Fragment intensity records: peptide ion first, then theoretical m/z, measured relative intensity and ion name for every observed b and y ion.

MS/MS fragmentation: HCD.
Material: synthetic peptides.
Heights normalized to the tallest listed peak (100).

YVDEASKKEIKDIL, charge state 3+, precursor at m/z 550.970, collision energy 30
132.102;5 y1 | 245.186;4 y2 | 263.139;17 b2 | 360.213;1 y3
378.166;2 b3 | 429.768;1 y7^2 | 488.308;3 y4 | 493.816;1 y8^2
525.759;1 b9^2 | 537.332;2 y9^2 | 572.850;4 y10^2 | 582.301;1 b10^2
601.392;2 y5 | 637.372;10 y11^2 | 646.348;1 b11^2 | 694.885;100 y12^2
703.862;2 b12^2 | 730.435;2 y6 | 744.419;28 y13^2 | 760.404;3 b13^2
858.529;3 y7 | 986.624;1 y8 | 1073.656;1 y9 | 1163.594;1 b10

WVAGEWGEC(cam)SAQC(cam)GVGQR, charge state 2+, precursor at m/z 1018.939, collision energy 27
175.119;9 y1 | 286.155;35 b2 | 303.178;6 y2 | 357.192;12 b3
360.199;45 y3 | 414.214;3 b4 | 459.267;7 y4 | 516.289;23 y5
543.256;19 b5 | 654.775;2 y12^2 | 676.320;35 y6 | 729.336;13 b6
747.814;26 y13^2 | 786.357;3 b7 | 804.378;26 y7 | 840.846;13 y15^2
875.415;21 y8 | 876.365;39 y16^2 | 915.400;9 b8 | 925.899;3 y17^2
962.447;30 y9 | 1075.430;2 b9 | 1122.478;43 y10 | 1233.499;3 b11
1251.521;22 y11 | 1308.542;100 y12 | 1361.558;3 b12 | 1494.621;55 y13
1623.664;7 y14 | 1677.678;3 b15 | 1680.685;21 y15 | 1751.722;27 y16

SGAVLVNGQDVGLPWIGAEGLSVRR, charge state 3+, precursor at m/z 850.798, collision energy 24
145.061;3 b2 | 175.119;1 y1 | 216.098;28 b3 | 259.164;1 y4^2
315.166;40 b4 | 344.217;1 y6^2 | 408.738;1 y7^2 | 428.250;46 b5
444.257;1 y8^2 | 472.767;6 y9^2 | 527.319;24 b6 | 529.309;2 y10^2
622.349;1 y11^2 | 641.362;4 b7 | 670.875;12 y12^2 | 687.426;1 y6
698.383;2 b8 | 727.417;3 y13^2 | 755.928;19 y14^2 | 805.462;14 y15^2
826.442;1 b9 | 862.976;15 y16^2 | 927.005;10 y17^2 | 941.469;1 b10
955.516;40 y18^2 | 1012.537;100 y19^2 | 1040.537;2 b11 | 1062.071;66 y20^2
1097.559;1 b12 | 1118.614;35 y21^2 | 1168.148;2 y22^2 | 1210.643;1 b13

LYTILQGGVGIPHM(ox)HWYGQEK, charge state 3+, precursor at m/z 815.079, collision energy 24
147.113;4 y1 | 276.155;1 y2 | 277.155;28 b2 | 378.202;37 b3
461.235;3 y4 | 491.286;17 b4 | 604.370;8 b5 | 616.269;3 y9^2
624.299;3 y5 | 664.796;36 y10^2 | 721.338;6 y11^2 | 732.429;6 b6
749.848;20 y12^2 | 789.451;2 b7 | 799.383;9 y13^2 | 810.378;2 y6
827.893;18 y14^2 | 856.404;100 y15^2 | 920.433;68 y16^2 | 947.437;3 y7
976.975;91 y17^2 | 1002.562;3 b10 | 1033.517;29 y18^2 | 1084.041;67 y19^2
1084.541;67 b19^2 | 1094.472;2 y8 | 1165.573;5 y20^2 | 1231.531;2 y9
1328.584;18 y10

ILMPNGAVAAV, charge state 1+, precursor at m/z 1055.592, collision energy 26
697.370;30 b7 | 698.383;100 y8 | 796.439;32 b8 | 829.424;30 y9
867.476;23 b9 | 938.513;27 b10

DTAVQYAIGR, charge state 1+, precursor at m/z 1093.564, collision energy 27
175.119;12 y1 | 232.140;4 y2 | 288.119;3 b3 | 387.187;7 b4
416.262;6 y4 | 515.246;6 b5 | 579.325;6 y5 | 678.309;12 b6
707.383;3 y6 | 749.346;18 b7 | 806.452;3 y7 | 862.430;10 b8
877.489;3 y8 | 919.452;3 b9 | 978.537;100 y9

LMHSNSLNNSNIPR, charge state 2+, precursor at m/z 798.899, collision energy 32
175.119;6 y1 | 245.132;1 b2 | 272.172;35 y2 | 382.191;40 b3
385.256;5 y3 | 469.223;8 b4 | 499.299;4 y4 | 583.266;4 b5
586.331;9 y5 | 670.298;6 b6 | 676.837;85 y12^2 | 700.374;11 y6
742.357;13 y13^2 | 783.382;2 b7 | 814.417;26 y7 | 897.425;3 b8
927.501;20 y8 | 1011.468;1 b9 | 1014.533;31 y9 | 1128.576;53 y10
1212.543;4 b11 | 1215.608;100 y11 | 1325.627;5 b12 | 1352.667;14 y12

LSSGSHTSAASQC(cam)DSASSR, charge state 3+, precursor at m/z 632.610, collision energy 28
175.119;3 y1 | 201.123;17 b2 | 262.151;4 y2 | 349.183;18 y3
391.659;28 y7^2 | 420.220;21 y4 | 450.215;8 b10^2 | 455.688;16 y8^2
493.731;11 b11^2 | 499.204;19 y9^2 | 507.252;39 y5 | 557.760;8 b12^2
622.279;64 y6 | 637.775;11 b13^2 | 670.315;3 b7 | 695.289;8 b14^2
776.326;3 y15^2 | 782.310;100 y7 | 804.837;6 y16^2 | 828.385;13 b9
848.353;35 y17^2 | 891.869;25 y18^2 | 899.422;35 b10 | 910.368;14 y8
986.454;18 b11 | 997.400;12 y9 | 1068.438;4 y10 | 1114.512;15 b12

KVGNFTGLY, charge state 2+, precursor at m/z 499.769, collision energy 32
182.081;100 y1 | 228.171;1 b2 | 285.192;1 b3 | 295.165;8 y2
352.187;1 y3 | 399.235;3 b4 | 546.303;6 b5 | 647.351;6 b6
704.373;58 b7 | 817.457;43 b8